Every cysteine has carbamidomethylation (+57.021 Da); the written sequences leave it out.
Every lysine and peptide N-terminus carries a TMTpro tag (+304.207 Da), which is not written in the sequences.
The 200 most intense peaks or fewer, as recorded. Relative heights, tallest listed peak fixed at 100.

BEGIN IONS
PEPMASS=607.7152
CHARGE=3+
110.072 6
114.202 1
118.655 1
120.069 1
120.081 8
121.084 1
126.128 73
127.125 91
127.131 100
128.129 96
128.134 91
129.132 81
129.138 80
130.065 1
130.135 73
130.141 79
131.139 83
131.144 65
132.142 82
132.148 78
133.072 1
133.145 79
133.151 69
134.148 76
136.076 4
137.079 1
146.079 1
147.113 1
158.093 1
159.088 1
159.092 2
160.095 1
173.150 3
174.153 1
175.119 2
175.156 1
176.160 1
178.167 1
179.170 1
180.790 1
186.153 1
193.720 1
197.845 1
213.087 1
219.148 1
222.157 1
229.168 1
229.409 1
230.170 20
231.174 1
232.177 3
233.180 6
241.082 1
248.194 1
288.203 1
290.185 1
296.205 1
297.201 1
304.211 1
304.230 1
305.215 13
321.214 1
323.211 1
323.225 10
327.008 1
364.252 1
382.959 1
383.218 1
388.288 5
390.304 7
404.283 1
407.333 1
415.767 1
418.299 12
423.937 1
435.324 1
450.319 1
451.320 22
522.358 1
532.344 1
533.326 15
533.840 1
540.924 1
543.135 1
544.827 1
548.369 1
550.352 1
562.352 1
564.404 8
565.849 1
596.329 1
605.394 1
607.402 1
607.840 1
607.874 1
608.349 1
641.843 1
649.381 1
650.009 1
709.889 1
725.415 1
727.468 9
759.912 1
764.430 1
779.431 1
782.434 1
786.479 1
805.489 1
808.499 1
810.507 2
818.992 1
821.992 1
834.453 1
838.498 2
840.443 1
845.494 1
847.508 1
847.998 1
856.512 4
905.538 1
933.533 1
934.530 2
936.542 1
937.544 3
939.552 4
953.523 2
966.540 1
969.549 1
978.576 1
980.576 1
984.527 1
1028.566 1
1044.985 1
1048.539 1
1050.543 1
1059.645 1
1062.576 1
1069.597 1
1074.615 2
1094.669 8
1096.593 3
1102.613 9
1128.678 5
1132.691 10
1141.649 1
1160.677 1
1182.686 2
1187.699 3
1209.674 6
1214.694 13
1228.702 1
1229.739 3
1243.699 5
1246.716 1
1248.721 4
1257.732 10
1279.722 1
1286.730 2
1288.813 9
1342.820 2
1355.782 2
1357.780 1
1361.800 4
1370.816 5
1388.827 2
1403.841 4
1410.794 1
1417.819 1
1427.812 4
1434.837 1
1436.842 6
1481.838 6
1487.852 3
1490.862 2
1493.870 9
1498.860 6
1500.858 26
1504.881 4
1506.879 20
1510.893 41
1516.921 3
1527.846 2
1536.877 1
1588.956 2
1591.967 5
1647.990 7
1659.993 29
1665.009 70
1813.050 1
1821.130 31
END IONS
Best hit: IDKEYIK - 0.99
PTMs: only the fixed ones
Molecular formula: C66[13C]21H144N12[15N]6O22
Monoisotopic mass: 1820.1229 Da
Precursor mass error: +0.5 ppm
Explained intensity: 76%
From protein: LOW QUALITY PROTEIN: coiled-coil domain-containing protein 141 (CCDC141, A0A9F2N2T5)
Protein positions: 1147-1153
Organism: Python bivittatus
Observed mass: 1820.124 Da
Residues the ladder does not order: none
Identified fragments: 451.320 y1, 564.404 y2, 727.468 y3, 856.512 y4, 1288.813 y5, 1403.841 y6, 418.299 b1, 533.326 b2, 1094.669 b4, 1257.732 b5, 1370.816 b6, 838.498 y4-H2O, 390.304 a1, 1229.739 a5, 1342.820 a6, 1821.130 precursor, 725.415 int. KEY, 840.443 int. DKEY, 136.076 immonium Y, 305.215 cleaved tag, 126.128 reporter ion, 127.125 reporter ion, 127.131 reporter ion, 128.129 reporter ion, 128.134 reporter ion, 129.132 reporter ion, 129.138 reporter ion, 130.135 reporter ion, 130.141 reporter ion, 131.139 reporter ion, 131.144 reporter ion, 132.142 reporter ion, 132.148 reporter ion, 133.145 reporter ion, 133.151 reporter ion, 134.148 reporter ion, 137.079 immonium Y iso1

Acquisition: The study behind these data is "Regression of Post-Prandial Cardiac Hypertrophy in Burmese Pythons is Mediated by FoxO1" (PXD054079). The sample derives from Python bivittatus. Sample details: material: heart ventricle tissue; mixed: pooled feeding timepoints (TMT multiplex). Enzyme: trypsin. Instrument | Q Exactive HF-X. Fragments with a clear isotope pattern were recalculated as singly charged ions.